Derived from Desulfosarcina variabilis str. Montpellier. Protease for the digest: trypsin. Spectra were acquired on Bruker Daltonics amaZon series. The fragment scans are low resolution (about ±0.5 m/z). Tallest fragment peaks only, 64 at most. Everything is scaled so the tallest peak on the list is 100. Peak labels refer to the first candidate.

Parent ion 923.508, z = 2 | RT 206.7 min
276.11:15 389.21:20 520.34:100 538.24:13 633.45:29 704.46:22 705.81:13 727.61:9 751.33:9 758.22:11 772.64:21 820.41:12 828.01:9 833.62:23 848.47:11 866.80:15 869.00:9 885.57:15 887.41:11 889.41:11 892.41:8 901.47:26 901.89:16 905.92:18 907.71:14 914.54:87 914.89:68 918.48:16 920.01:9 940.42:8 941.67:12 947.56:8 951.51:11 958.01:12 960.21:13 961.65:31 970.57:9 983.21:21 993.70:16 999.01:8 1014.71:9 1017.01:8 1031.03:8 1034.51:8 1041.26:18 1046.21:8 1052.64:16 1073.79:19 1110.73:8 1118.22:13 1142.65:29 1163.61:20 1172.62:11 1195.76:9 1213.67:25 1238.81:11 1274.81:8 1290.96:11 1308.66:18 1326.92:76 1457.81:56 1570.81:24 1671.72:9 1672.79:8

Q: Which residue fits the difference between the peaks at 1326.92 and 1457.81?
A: Here the gap is 130.89, a match for methionine (M) with its residue mass of 131.04.

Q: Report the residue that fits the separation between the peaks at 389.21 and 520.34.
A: The spacing of 131.13 matches methionine (M), whose residue mass is 131.04.

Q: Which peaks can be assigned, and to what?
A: y_2 276.11, y_3 389.21, y_4 520.34, y_5 633.45, y_6 704.46, y_7 833.62, y_8 961.65, y_11 1290.96, b_7 772.64, b_8 885.57, b_10 1142.65, b_11 1213.67, b_12 1326.92, b_13 1457.81, b_14 1570.81, b_11-H2O 1195.76, b_12-H2O 1308.66, b_5-H2O or y_9++ 538.24, prec-H2O++ 914.54

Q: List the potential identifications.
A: IDLITSELQEAIMLTR
Assignment confidence: 0.99

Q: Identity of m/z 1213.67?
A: You are looking at b_11 at m/z 1213.67, which corresponds to the first 11 residues (IDLITSELQEA), charge 1+.